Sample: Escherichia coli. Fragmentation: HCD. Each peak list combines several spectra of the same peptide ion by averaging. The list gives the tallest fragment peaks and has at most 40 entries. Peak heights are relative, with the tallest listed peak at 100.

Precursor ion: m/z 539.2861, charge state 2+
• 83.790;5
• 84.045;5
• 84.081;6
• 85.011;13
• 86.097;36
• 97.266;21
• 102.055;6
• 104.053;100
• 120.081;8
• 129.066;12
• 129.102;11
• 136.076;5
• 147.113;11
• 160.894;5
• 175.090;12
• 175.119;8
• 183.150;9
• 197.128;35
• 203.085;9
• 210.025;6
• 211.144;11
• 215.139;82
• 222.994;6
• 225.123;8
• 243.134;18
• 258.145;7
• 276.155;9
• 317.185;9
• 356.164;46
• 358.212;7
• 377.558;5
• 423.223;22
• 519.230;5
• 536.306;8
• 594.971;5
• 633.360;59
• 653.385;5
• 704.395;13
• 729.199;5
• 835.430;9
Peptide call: EIMAPLFQ(deam)K
Confidence in the match: very strong
Could also be: -
PTMs: deamidation on Q8; Molecular formula: C50H80N10O14S; Calculated mass: 1076.5576 Da; Explained intensity: 79%; Protein: Ketol-acid reductoisomerase (NADP(+)) (ilvC, P05793); Position in protein: 294-302; Species: Escherichia coli
Peak annotations: 147.11 -> y1, 276.16 -> y2, 423.22 -> y3, 536.31 -> y4, 633.36 -> y5, 317.19 -> y5++, 704.40 -> y6, 835.43 -> y7, 243.13 -> b2, 129.10 -> y1-H2O, 258.15 -> y2-H2O, 225.12 -> b2-H2O, 356.16 -> b3-H2O, 102.06 -> a1, 215.14 -> a2, 175.09 -> internal MA-CO, 183.15 -> internal PL-CO, 203.09 -> internal MA, 211.14 -> internal PL, 358.21 -> internal PLF, 84.05 -> imm(E-H2O), 84.08 -> imm(K-NH3), 86.10 -> imm(L/I), 104.05 -> imm(M), 120.08 -> imm(F)